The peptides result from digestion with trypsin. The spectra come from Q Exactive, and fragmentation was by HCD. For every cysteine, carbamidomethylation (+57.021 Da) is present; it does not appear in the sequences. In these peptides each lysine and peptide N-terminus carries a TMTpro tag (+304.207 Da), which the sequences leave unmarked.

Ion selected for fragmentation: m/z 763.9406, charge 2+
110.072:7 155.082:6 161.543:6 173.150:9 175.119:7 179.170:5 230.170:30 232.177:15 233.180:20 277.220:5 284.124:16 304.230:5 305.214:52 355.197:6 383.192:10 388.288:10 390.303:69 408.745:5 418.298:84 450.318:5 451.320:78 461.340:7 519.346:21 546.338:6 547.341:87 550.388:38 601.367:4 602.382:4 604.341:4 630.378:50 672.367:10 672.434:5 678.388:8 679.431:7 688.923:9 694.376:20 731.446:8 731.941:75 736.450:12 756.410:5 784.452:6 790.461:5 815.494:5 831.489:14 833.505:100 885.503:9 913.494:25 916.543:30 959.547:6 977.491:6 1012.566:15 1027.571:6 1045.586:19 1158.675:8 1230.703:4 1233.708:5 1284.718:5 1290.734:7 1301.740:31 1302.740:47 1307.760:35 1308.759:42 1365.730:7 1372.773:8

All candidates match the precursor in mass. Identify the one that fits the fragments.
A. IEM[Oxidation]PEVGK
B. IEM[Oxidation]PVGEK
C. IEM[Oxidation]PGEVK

The answer is C, IEM[Oxidation]PGEVK. Count the b and y ions that match: 6 for A, 6 for B and 9 for C.

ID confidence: firm, 99%
Matched peaks: y1 451.32 | y2 550.39 | y3 679.43 | y4 736.45 | y5 833.51 | b1 418.30 | b2 547.34 | b3 694.38 | b6 977.49 | y5-H2O 815.49 | y5-NH3++ 408.75 | y6-CH4SO 916.54 | y7-CH4SO 1045.59 | b3-CH4SO 630.38 | b5-CH4SO 784.45 | b6-CH4SO 913.49 | b7-CH4SO 1012.57 | a1 390.30 | a2 519.35 | p-CH4SO++ 731.94 | int PG 155.08 | int PGE 284.12 | int PGEV 383.19 | cleaved tag 305.21